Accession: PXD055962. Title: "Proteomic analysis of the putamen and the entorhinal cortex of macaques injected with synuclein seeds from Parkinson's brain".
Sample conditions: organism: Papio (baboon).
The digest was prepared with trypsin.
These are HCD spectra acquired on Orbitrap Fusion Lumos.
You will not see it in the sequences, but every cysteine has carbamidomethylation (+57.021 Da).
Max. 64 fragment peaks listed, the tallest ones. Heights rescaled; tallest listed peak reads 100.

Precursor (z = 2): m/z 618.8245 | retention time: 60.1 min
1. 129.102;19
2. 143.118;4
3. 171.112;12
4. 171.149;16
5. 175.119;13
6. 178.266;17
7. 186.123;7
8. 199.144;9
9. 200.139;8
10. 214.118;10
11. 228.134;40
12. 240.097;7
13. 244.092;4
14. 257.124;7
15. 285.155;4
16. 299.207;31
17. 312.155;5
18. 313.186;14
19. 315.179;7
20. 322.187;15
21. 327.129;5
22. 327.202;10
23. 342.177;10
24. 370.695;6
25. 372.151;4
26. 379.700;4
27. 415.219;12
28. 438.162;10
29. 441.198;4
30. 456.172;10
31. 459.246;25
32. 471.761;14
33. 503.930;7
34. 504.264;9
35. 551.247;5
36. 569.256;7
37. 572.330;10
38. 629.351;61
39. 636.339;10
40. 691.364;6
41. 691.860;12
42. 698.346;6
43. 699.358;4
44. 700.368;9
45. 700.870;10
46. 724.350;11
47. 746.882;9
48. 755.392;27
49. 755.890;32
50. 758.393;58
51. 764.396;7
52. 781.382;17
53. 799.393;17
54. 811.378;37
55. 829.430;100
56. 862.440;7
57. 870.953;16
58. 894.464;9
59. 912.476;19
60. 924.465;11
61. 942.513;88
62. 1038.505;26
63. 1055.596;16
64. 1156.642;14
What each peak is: 175.119 y1; 724.350 y6; 811.378 y7; 924.465 y8; 1038.505 y9; 199.144 b2; 313.186 b3; 171.149 a2
Putative peptide: VVNISSMMSLR
Est. probability: 0.90
Modifications: none; Calculated monoisotopic mass: 1235.6366 Da; Precursor mass error: -1.8 ppm; Matched intensity: 13%; Bond coverage: 5 of 10; Neutral mass: 1235.634 Da; Residues the ladder does not order: S6-L10
Likely interfering peptide: IGGVQQDTILAEGLHFR [z=3] - 171.112 b2; 228.134 b3; 322.187 y2; 327.202 b4; 459.246 y3; 572.330 y4; 629.351 y5; 698.346 b7; 758.393 y6; 799.393 b8; 829.430 y7; 912.476 b9; 942.513 y8; 1055.596 y9; 1156.642 y10